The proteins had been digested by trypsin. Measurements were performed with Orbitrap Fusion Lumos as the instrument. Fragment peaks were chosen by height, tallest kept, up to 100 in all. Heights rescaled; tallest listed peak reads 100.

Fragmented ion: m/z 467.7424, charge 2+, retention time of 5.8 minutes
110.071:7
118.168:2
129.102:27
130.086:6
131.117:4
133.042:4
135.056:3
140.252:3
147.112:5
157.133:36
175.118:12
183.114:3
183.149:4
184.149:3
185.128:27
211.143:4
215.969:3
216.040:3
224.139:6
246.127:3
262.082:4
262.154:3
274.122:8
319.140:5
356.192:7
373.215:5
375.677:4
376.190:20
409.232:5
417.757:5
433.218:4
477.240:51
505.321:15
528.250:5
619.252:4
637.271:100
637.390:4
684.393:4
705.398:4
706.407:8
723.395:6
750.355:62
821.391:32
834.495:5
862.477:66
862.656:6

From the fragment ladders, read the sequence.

Given a precursor m/z of 467.7424 and a charge of 2+, the neutral mass equals 933.470 Da.

The y ions, taken from the C-terminus, build up from water plus a proton (19.018):
y1 175.118: +156.100 = R
y2 262.154: +87.036 = S
y(n) 376.190: +114.036 = a gap consistent with N, or G + G
y(n) 477.240: +101.050 = T
y(n) 637.271: +160.031 = C(+57.02)
y(n) 750.355: +113.084 = L/I
y(n) 821.391: +71.036 = A
Taking the last y ion from MH+ leaves 113.09 = L/I

Together the steps give LALC[Carbamidomethyl]T<gap 114.036>SR, with each open stretch written as its mass. Each L may be isoleucine.

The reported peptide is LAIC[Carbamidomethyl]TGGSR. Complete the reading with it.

114.036 Da is GG, whose residues add up to 114.043.
Whole peptide: calculated 933.470 Da, measured 933.470.

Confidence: 0.99
Fragment annotation:
* 637.271 = y6
* 750.355 = y7
* 477.240 = y5
* 157.133 = a2
* 821.391 = y8
* 185.128 = b2
* 376.190 = y4
* 175.118 = y1
* 274.122 = internal IC[Carbamidomethyl]
* 319.140 = y6++
* 619.252 = y6-H2O
* 133.042 = C(cam) immonium
* 375.677 = y7++
* 246.127 = internal IC[Carbamidomethyl]-CO
* 262.154 = y2